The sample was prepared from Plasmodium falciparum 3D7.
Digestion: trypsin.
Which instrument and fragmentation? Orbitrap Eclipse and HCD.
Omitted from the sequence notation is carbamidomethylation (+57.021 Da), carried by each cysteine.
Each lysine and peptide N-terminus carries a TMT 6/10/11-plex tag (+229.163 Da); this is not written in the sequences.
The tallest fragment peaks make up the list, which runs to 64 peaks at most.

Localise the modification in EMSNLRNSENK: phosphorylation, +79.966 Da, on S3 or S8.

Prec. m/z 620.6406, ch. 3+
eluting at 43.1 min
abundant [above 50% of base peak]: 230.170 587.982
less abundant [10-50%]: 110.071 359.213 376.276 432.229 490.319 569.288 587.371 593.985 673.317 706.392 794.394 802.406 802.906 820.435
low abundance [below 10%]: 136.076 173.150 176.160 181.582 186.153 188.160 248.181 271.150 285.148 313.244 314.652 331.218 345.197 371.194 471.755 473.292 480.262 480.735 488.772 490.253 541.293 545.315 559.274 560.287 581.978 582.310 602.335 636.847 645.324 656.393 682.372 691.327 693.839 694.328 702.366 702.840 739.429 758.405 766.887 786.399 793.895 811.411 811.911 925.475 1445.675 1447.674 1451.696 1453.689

With the modification on S3 there is a fit to y6++ at 488.772, y4 at 706.392 and y5 at 820.435; with it on S8 there is not. The peptide is EMS(+79.97)NLRNSENK; the site is S3.

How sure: 99%
Assigned peaks:
mz,ion
230.170,cleaved tag
331.218,a1
359.213,b1
376.276,y1
471.755,b6-H3PO4++
473.292,y2-NH3
480.262,y6-NH3++
488.772,y6++
490.253,b2
490.319,y2
545.315,y7++
559.274,b3-H3PO4
587.982,prec-H3PO4+++
602.335,y8++
636.847,y9-H3PO4++
673.317,b4-H3PO4
693.839,b10-H3PO4++
702.366,y10-H3PO4++
706.392,y4
786.399,b5-H3PO4
820.435,y5